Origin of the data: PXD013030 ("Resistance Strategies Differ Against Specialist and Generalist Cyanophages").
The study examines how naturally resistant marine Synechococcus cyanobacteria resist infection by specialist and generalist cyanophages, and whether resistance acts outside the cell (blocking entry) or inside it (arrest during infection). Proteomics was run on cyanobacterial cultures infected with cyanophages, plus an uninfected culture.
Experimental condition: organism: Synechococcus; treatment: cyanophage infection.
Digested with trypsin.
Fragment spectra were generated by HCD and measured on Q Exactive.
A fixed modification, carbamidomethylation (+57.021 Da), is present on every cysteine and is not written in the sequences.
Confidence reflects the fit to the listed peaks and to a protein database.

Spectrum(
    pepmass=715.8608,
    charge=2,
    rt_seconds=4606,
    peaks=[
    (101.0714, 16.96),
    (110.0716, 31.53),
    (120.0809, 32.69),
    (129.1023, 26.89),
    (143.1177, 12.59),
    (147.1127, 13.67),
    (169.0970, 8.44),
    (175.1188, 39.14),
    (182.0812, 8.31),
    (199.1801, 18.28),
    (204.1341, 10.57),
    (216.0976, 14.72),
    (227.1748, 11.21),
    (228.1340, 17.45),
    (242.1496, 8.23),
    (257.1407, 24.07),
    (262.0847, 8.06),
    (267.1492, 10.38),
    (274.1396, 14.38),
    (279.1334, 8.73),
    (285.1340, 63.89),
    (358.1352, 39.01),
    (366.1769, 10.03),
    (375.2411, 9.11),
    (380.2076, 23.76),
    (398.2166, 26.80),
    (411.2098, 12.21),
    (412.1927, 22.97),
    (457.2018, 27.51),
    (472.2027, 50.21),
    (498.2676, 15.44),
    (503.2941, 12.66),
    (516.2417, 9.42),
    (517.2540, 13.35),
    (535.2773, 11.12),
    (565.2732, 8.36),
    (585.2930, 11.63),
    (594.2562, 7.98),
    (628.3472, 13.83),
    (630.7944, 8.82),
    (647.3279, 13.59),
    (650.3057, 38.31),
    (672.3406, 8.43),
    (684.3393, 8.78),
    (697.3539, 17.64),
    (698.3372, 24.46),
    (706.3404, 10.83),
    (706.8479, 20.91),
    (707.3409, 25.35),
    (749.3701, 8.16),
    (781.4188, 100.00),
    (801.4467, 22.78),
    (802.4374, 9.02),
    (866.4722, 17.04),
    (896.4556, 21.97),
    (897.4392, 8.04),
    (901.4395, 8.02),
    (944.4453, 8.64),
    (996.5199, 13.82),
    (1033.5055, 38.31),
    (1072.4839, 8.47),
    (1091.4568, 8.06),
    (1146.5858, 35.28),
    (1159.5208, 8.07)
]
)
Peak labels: 175.12 y1 | 498.27 y4 | 585.29 y5 | 781.42 y7 | 896.46 y8 | 1033.51 y9 | 517.25 y9(2+) | 1146.59 y10 | 647.33 y11(2+) | 285.13 b2 | 398.22 b3 | 535.28 b4 | 650.31 b5 | 380.21 b3-H2O | 257.14 a2 | 706.85 parent-H2O(2+) | 707.34 parent-NH3(2+) | 366.18 internal IHD | 110.07 imm(H) | 120.08 imm(F)
Putative peptide: HFIHDPVSPPER
Probability: 99%
Molecular formula: C65H95N19O18
Calculated monoisotopic mass: 1429.7102 Da
Share of listed intensity explained: 49%
Bonds covered: 8 of 11
Residues the ladder does not order: P6-V7, P9-E11